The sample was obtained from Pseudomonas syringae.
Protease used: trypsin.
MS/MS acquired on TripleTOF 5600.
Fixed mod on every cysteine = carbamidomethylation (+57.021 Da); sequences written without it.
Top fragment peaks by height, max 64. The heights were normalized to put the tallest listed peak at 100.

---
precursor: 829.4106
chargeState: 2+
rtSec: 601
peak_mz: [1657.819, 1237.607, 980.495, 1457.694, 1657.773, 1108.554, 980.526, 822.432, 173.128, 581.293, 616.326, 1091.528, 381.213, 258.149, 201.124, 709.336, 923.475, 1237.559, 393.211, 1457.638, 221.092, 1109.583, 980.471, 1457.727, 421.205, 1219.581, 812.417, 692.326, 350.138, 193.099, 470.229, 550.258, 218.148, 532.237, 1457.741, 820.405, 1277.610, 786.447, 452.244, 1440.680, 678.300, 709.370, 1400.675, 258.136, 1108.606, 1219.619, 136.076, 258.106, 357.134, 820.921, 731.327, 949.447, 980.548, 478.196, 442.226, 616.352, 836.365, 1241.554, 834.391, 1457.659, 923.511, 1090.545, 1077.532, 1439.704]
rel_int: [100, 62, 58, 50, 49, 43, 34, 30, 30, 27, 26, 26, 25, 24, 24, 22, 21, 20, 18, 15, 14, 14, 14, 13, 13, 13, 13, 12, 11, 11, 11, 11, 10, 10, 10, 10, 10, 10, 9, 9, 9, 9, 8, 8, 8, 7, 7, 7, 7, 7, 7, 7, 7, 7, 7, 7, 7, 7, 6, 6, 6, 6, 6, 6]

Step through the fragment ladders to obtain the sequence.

The uncharged mass of the precursor at m/z 829.4106 (2+) is 1656.807 Da.

Start at 19.018 (water plus a proton) and follow the y series from the C-terminus:
y2 218.148: +199.130 = tentatively A + K, order unknown
y3 381.213: +163.065 = Y
y4 452.244: +71.031 = A
y5 581.293: +129.049 = E
y7 822.432: +241.139 = tentatively L/I + Q, order unknown
y8 923.475: +101.043 = T
y9 980.495: +57.020 = G
y10 1108.554: +128.059 = Q
y11 1237.607: +129.053 = E
y12 1400.675: +163.068 = Y
y13 1457.694: +57.019 = G
Between the last y ion and the whole peptide (MH+): 200.12 = tentatively L/I + S, or T + V, order unknown

b series from the N-terminal end, starting value H+ (1.007):
b2 201.124: +200.117 = tentatively L/I + S, or T + V, order unknown
b3 258.149: +57.025 = G
b4 421.205: +163.056 = Y
b5 550.258: +129.053 = E
b6 678.300: +128.042 = Q
b8 836.365: +158.065 = tentatively A + S, or G + T, order unknown
b9 949.447: +113.082 = L/I

From b 949.447, y 581.293 and the neutral mass: 128.08 = Q

What the steps support is [gap 200.117]GYEQGTLQEAY[gap 199.130]; they leave the rest open. Any L could be I.

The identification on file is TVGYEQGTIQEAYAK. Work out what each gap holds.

The gap of 200.117 is TV, calculated 200.116.
The gap of 199.130 is AK, calculated 199.132.
Peptide mass: 1656.800 Da (calculated).

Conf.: firm, 99%
Fragment annotation:
* 218.148 = y2
* 381.213 = y3
* 452.244 = y4
* 581.293 = y5
* 822.432 = y7
* 923.475 = y8
* 980.495 = y9
* 1108.554 = y10
* 1237.607 = y11
* 1400.675 = y12
* 1457.694 = y13
* 201.124 = b2
* 258.149 = b3
* 421.205 = b4
* 550.258 = b5
* 678.300 = b6
* 836.365 = b8
* 949.447 = b9
* 1077.532 = b10
* 1277.610 = b12
* 1440.680 = b13
* 692.326 = y6-NH3
* 1090.545 = y10-H2O
* 1091.528 = y10-NH3
* 1219.581 = y11-H2O
* 1439.704 = y13-H2O
* 532.237 = b5-H2O
* 173.128 = a2
* 393.211 = a4
* 820.405 = parent-H2O++
* 193.099 = int(GY-CO)
* 221.092 = int(GY)
* 478.196 = int(GYEQ)
* 136.076 = Y immonium